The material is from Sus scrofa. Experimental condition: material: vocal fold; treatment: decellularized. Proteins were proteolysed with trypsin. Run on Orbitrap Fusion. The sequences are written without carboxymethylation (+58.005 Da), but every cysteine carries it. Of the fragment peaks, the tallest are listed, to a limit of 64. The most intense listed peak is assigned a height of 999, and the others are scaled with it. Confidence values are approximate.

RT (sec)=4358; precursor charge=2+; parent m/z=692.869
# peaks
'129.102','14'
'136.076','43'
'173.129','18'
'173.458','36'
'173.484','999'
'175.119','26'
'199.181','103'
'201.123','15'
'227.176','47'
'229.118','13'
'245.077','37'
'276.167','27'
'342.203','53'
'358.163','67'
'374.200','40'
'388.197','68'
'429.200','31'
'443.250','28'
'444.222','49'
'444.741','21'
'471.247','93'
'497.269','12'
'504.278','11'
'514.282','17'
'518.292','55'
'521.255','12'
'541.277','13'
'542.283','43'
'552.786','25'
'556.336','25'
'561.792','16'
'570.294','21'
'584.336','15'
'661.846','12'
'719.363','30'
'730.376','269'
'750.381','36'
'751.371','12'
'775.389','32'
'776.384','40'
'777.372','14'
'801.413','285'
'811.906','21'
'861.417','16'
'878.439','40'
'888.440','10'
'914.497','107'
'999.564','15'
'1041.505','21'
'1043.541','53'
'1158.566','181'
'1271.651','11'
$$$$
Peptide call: ILDEIAPDIETR
Estimated probability: 99%
Modifications: none | Monoisotopic mass: 1383.7246 Da | Backbone bonds with an ion: 9 of 11 | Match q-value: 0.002 | Measured neutral mass: 1383.723 Da | Peptide ends: one end was not made by the enzyme
Identified fragments:
| m/z | ion |
|---|---|
| 801.413 | y7 |
| 730.376 | y6 |
| 1158.566 | y10 |
| 914.497 | y8 |
| 199.181 | a2 |
| 471.247 | b4 |
| 358.163 | int LDE |
| 518.292 | y4 |
| 342.203 | b3 |
| 1043.541 | y9 |
| 227.176 | b2 |
| 245.077 | int DE |
| 429.200 | int DEIA |
| 443.250 | a4 |
| 276.167 | y2 |
| 175.119 | y1 |
| 556.336 | a5 |
| 584.336 | b5 |
| 201.123 | int LD-CO |
| 229.118 | int LD |
| 1271.651 | y11 |